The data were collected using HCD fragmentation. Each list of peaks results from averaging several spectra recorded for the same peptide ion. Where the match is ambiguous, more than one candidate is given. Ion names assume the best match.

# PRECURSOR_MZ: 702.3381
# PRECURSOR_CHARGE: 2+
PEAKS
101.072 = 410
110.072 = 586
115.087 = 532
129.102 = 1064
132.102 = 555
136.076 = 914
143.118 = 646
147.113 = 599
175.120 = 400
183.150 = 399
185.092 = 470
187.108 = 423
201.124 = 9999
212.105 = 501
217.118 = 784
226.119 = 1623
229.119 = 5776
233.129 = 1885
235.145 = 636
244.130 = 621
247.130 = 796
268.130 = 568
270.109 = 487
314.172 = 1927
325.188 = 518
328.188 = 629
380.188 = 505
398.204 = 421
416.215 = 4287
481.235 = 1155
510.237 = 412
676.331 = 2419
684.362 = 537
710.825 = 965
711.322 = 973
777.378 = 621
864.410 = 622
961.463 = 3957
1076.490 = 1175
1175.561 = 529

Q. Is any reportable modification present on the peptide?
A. No, nothing to report.

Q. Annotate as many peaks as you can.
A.
201.12 → a2
229.12 → b2
416.22 → y4
961.46 → y9
676.33 → y6
1076.49 → y10
481.24 → y9^2
129.10 → y1-H2O
136.08 → imm Y
328.19 → b3
864.41 → y8
244.13 → y2-H2O
777.38 → y7
147.11 → y1
1175.56 → y11
380.19 → y7-H2O^2
270.11 → int(PGD)
185.09 → int(PS)
398.20 → y4-H2O

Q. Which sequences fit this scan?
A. DIVDPSTPYPGDK [0.99]

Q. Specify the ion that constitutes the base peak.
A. The peak at m/z 201.124 comes from a2, that is, the first 2 residues (DI), charge 1+, minus CO.

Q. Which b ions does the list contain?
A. b2 and b3.

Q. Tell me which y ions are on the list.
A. y1, y4, y6, y7, y8, y9, y10 and y11.

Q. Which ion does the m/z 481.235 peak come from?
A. At m/z 481.235: y9^2, corresponding to the last 9 residues (PSTPYPGDK), charge 2+.